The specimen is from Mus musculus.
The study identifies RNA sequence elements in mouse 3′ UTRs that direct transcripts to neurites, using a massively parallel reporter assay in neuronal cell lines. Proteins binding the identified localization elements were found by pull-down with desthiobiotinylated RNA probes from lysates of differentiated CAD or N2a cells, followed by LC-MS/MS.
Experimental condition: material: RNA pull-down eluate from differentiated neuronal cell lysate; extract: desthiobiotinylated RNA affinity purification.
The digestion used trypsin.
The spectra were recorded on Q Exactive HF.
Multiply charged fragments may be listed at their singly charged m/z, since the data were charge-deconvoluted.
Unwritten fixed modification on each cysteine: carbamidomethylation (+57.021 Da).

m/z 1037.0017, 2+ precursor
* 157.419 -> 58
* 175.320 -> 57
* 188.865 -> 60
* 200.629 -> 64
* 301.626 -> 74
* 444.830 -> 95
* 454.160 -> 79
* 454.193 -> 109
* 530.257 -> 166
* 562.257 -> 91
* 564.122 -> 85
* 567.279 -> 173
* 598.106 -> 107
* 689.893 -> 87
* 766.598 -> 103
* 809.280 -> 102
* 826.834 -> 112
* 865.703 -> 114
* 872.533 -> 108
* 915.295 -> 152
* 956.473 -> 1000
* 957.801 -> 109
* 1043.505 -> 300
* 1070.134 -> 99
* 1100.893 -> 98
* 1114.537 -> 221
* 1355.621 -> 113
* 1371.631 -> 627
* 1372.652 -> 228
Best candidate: ETASTLVQEASPELSPEER (0.90)
Mods: none
Formula: C86H141N23O36
Share of listed intensity explained: 48%
Backbone bonds with an ion: 5 of 18
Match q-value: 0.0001
Protein match: Cholesin (Chlsn, Q9CXL3)
Species: Mus musculus
Precursor neutral mass: 2071.989 Da
Residues whose order the peaks leave open: E1-V7, Q8-E9, P12-S15, P16-R19
Explained peaks:
956.473,y(8)
1371.631,y(12)
1043.505,y(9)
1114.537,y(10)
530.257,y(4)